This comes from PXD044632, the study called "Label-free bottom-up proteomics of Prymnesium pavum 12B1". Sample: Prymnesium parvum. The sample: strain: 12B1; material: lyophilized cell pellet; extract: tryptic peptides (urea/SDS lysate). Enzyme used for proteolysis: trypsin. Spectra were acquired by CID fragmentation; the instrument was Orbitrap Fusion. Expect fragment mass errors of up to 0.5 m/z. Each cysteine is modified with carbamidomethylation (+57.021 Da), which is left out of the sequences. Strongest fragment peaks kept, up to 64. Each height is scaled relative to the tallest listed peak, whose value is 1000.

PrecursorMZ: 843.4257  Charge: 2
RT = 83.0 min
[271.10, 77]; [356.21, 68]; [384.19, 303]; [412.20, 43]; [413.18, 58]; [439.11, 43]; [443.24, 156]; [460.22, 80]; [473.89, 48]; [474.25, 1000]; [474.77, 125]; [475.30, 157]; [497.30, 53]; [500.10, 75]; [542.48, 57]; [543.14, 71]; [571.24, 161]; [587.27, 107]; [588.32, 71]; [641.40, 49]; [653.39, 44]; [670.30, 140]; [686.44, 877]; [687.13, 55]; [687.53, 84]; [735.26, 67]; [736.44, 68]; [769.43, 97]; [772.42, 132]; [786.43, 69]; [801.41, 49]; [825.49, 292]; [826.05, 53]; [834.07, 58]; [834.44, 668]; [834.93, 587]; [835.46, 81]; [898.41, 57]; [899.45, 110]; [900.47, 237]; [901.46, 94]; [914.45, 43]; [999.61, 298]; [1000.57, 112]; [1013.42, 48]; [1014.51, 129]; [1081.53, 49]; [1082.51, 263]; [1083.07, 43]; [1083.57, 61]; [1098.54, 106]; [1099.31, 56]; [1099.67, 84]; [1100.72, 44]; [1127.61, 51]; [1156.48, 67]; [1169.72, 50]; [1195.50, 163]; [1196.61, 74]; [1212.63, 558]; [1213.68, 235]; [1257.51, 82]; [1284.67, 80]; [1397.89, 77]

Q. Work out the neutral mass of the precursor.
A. The value is 1684.837 Da, the product of (m/z − 1.00728) and 2.

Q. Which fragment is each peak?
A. y4 at 474.25; y5 at 587.27; y7 at 772.42; y8 at 900.47; y9 at 999.61; y10 at 1098.54; y11 at 1169.72; y12 at 1284.67; y13 at 1397.89; b7 at 786.43; b8 at 914.45; b11 at 1212.63; y6-17 at 641.40; b2-18 at 271.10; b3-18 at 384.19; b4-17 at 500.10; b5-17 at 571.24; b6-17 at 670.30; b7-17 at 769.43; b10-17 at 1082.51; b11-17 at 1195.50; parent-18(2+) at 834.44; y8 isotope at 901.46; y9 isotope at 1000.57; b11-17 isotope at 1196.61; b11 isotope at 1213.68

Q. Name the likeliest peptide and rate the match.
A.
  QCIDAVVQNALPETK (confidence 99%)

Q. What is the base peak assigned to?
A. m/z 474.25 represents y4, namely the last 4 residues (PETK), charge 1+.

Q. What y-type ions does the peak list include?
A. y4, y5, y7, y8, y9, y10, y11, y12 and y13.

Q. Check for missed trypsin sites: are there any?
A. Missed cleavages: none.